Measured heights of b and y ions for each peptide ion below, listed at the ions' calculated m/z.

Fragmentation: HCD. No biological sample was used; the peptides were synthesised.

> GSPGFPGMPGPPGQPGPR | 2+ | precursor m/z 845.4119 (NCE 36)
175.119 20 y1
242.114 20 b3
272.172 10 y2
299.135 70 b4
426.246 120 y4
446.203 40 b5
480.257 140 y10++
545.777 20 y11++
611.326 20 y6
622.814 20 y13++
708.379 80 y7
731.318 10 b8
805.432 120 y8
862.453 120 y9
959.506 999 y10
1090.546 40 y11
1147.568 90 y12
1244.620 679 y13
1448.710 20 y15

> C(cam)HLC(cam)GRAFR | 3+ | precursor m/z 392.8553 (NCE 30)
175.119 110 y1
298.097 160 b2
303.677 60 y5++
322.187 40 y2
383.693 350 y6++
392.671 10 b6++
393.224 60 y3
411.181 40 b3
440.235 999 y7++
508.764 220 y8++

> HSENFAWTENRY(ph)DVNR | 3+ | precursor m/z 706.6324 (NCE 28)
225.098 190 b2
289.162 10 y2
354.141 30 b3
388.230 120 y3
468.184 10 b4
508.719 100 y7++
615.252 20 b5
623.764 50 y9++
686.289 50 b6
716.804 60 y10++
752.322 110 y11++
825.857 60 y12++
865.833 120 b13++
872.369 20 b7
882.878 180 y13++
915.368 20 b14++
947.399 340 y14++
972.389 40 b15++
990.915 999 y15++
1102.459 20 b9

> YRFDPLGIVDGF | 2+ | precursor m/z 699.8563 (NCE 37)
166.086 589 y1
223.108 170 y2
320.172 60 b2
338.135 370 y3
425.216 40 b7++
437.203 210 y4
467.240 20 b3
481.758 20 b8++
582.267 999 b4
679.320 60 b5
792.404 90 b6
849.425 929 b7
962.509 450 b8
1061.578 150 b9
1176.605 40 b10
1233.626 40 b11